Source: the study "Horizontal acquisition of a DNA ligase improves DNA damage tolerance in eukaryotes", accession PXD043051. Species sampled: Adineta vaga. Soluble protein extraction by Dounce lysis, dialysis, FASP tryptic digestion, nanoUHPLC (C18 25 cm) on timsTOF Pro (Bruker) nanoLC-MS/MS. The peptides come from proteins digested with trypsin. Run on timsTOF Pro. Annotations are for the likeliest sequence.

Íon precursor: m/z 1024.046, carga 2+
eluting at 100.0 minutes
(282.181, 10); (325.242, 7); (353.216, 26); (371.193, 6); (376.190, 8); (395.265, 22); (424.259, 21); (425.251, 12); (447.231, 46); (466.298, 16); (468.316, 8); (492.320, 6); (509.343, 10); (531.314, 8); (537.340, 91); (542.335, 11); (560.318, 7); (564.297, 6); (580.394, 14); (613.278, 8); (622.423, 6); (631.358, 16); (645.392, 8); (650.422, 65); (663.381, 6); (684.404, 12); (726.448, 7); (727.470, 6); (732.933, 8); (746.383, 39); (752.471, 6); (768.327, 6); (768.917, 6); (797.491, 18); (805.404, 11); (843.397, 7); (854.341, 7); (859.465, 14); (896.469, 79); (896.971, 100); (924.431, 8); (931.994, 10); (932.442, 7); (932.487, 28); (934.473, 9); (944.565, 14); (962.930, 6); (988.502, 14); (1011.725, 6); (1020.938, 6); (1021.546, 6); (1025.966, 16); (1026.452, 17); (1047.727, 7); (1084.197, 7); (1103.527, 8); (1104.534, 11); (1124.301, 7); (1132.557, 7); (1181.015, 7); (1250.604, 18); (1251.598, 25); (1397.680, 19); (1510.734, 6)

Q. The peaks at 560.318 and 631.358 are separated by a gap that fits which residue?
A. The gap equals 71.040 and corresponds to alanine (A), which has a residue mass of 71.037.

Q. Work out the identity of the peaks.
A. 376.190 is y3 +NSR; 447.231 is y4 +A; 560.318 is y5 +I; 631.358 is y6 +A; 746.383 is y7 +D; 859.465 is y8 +I; 988.502 is y9 +E; 1103.527 is y10 +D; 1250.604 is y11 +F; 1397.680 is y12 +F; 1510.734 is y13 +I; 896.469 is y16(2+) +PAI; 931.994 is y17(2+) +A; 353.216 is b4; 424.259 is b5 +A; 537.340 is b6 +I; 650.422 is b7 +I; 797.491 is b8 +F; 944.565 is b9 +F; 509.343 is a6; 282.181 is int PAI; 371.193 is int DAIA; 395.265 is int PAII; 542.335 is int PAIIF; 896.971 is y16(2+) M+1; 1251.598 is y11 M+1

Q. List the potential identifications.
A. LAAPAIIFFDEIDAIANSR (0.99)

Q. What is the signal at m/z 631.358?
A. The annotation at m/z 631.358 is y6, which stands for the last 6 residues (AIANSR), charge 1+.

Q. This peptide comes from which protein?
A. AAA+ ATPase domain-containing protein (JYZ213_LOCUS14047, A0A814E4H2, Adineta steineri), residues 675 to 693; it is shared, with other genes numbering 6.

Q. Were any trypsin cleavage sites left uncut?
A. It has none.

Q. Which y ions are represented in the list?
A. y3, y4, y5, y6, y7, y8, y9, y10, y11, y12, y13, y16 and y17.